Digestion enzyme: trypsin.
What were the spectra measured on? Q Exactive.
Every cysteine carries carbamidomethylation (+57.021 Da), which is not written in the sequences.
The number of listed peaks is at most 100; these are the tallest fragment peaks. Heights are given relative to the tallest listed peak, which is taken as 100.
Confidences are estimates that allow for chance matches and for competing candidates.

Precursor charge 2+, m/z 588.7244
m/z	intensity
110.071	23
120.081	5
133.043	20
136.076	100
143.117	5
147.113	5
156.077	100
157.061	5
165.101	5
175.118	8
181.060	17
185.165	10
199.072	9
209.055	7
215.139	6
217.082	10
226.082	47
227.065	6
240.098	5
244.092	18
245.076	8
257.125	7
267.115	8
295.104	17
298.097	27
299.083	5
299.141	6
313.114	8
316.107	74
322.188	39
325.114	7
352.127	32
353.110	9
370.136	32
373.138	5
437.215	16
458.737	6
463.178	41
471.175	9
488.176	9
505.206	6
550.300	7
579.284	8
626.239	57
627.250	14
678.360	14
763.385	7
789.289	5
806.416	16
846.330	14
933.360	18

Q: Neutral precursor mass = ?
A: First m/z − 1.00728, then × 2: 1175.434 Da.

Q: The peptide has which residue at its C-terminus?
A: Histidine, written H.

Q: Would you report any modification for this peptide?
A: No, none.

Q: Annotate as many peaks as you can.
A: Imm-H 110.07; Imm-F 120.08; Imm-C(cam) 133.04; Imm-Y 136.08; y1 156.08; b2-H2O 226.08; b2-NH3 227.07; b2 244.09; y2-H2O 298.10; b3-H2O 313.11; y2 316.11; b4-H2O 370.14; y3 463.18; y4 626.24; y5 789.29; y6 846.33; y7 933.36

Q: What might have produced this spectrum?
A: ENSGYYFCH (almost certain)

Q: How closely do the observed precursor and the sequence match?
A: A theoretical m/z of 588.7244 puts the error at 0.0 ppm.